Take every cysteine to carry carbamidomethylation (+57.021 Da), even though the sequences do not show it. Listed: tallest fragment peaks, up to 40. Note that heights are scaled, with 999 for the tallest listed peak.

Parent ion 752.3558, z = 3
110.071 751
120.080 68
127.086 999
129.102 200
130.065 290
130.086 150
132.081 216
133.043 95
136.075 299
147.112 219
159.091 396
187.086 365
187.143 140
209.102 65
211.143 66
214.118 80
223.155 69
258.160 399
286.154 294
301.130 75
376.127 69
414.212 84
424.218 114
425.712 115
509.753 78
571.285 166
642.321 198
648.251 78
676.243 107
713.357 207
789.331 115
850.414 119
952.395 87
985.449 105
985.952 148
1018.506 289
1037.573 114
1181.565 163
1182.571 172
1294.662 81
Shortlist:
* VWTNCYHIYPAHAAFGGYK - 0.60
* VWTNCYHLYPAHAAFGGYK - 0.40
Observed mass: 2254.046 Da
Marked peaks, taking the likeliest candidate: 147.112 (y1) | 424.218 (y4) | 571.285 (y5) | 642.321 (y6) | 713.357 (y7) | 850.414 (y8) | 425.712 (y8(2+)) | 1018.506 (y10) | 509.753 (y10(2+)) | 1181.565 (y11) | 1294.662 (y12) | 985.449 (y17(2+)) | 286.154 (b2) | 129.102 (y1-H2O) | 130.086 (y1-NH3) | 258.160 (a2) | 209.102 (internal AH) | 301.130 (internal YH) | 376.127 (internal TNC) | 414.212 (internal YHI) | 110.071 (imm(H)) | 120.080 (imm(F)) | 133.043 (imm(C(cam))) | 136.075 (imm(Y)) | 159.091 (imm(W)) | 985.952 (y17(2+)+i) | 1182.571 (y11+i)

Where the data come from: Protein digestion was performed with trypsin. MS instrument: Q Exactive | fragmentation: HCD.